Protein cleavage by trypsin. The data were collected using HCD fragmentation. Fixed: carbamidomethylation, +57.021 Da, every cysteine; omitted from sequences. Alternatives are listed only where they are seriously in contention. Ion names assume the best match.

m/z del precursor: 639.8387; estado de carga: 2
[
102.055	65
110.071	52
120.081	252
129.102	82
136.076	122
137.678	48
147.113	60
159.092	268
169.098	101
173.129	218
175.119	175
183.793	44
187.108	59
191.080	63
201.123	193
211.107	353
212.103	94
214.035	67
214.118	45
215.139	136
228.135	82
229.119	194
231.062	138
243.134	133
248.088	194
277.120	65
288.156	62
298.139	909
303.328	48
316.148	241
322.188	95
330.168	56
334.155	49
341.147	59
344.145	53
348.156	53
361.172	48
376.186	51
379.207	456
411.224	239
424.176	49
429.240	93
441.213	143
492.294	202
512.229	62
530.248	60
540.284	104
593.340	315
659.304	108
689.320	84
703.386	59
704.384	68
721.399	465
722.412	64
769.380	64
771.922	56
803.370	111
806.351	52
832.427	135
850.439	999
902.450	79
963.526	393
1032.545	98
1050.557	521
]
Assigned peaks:
mz,ion
175.119,y1
322.188,y2
379.207,y3
492.294,y4
593.340,y5
721.399,y6
850.439,y7
963.526,y8
1050.557,y9
229.119,b2
316.148,b3
429.240,b4
703.386,y6-H2O
832.427,y7-H2O
1032.545,y9-H2O
211.107,b2-H2O
298.139,b3-H2O
411.224,b4-H2O
769.380,b7-H2O
102.055,a1
201.123,a2
288.156,a3
169.098,int(VS-H2O)
187.108,int(VS)
215.139,int(TL)
243.134,int(LE)
330.168,int(SLE)
120.081,imm F
Best hit: (ac)-SVSLEQTLGFR
Est. probability: 99%
Other contenders: none close
Elemental formula: C56H91N15O19
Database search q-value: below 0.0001
Precursor neutral mass: 1277.663 Da